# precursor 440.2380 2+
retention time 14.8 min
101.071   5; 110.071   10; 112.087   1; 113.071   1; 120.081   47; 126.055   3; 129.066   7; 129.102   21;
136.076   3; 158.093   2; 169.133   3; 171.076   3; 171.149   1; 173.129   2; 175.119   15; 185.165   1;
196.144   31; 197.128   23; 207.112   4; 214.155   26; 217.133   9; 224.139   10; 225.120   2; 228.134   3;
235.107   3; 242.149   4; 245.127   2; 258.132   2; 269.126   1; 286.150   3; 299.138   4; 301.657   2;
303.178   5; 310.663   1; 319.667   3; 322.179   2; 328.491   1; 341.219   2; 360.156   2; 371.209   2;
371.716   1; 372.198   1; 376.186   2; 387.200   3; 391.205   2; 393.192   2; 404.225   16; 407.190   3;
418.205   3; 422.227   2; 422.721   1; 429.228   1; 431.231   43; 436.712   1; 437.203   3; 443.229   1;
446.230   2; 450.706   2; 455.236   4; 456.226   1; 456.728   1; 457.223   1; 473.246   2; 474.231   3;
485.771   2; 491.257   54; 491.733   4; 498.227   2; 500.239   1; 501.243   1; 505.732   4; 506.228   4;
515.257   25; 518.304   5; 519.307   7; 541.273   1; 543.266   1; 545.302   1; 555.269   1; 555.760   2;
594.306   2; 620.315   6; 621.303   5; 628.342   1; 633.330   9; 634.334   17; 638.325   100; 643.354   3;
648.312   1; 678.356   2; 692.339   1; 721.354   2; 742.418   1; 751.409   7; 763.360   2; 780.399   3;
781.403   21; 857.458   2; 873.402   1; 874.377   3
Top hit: QIFSTQR
Match probability: 0.99
Competing matches: n/a
Theoretical neutral mass: 878.4610 Da
Precursor mass error: +0.5 ppm
Backbone bonds with an ion: 6 of 6
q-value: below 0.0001
Source protein: Arginine--tRNA ligase (argS, B2UPU8)
Location: 360-366
Fragment ions:
101.071	a1
112.087	R-NH3 immonium
120.081	F immonium
158.093	y1-NH3
175.119	y1
207.112	int FS-CO
214.155	a2
224.139	b2-H2O
225.120	b2-NH3
235.107	int FS
242.149	b2
286.150	y2-NH3
303.178	y2
310.663	y5-H2O^2+
319.667	y5^2+
371.209	b3-H2O
387.200	y3-NH3
404.225	y3
431.231	parent-H2O^2+
473.246	y4-H2O
474.231	y4-NH3
491.257	y4
620.315	y5-H2O
621.303	y5-NH3
638.325	y5
751.409	y6
Likely co-fragmented peptide: QSGGRGQYGHVVIDVKPNER (5+), giving y3 418.205, y4 515.257, b6 543.266, y5 643.354, y6 742.418

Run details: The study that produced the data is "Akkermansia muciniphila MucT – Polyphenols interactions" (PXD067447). The material is from Akkermansia muciniphila ATCC BAA-835. Proteolysis was carried out with trypsin. Tandem mass spectra were obtained on Orbitrap Exploris 480 by means of HCD fragmentation.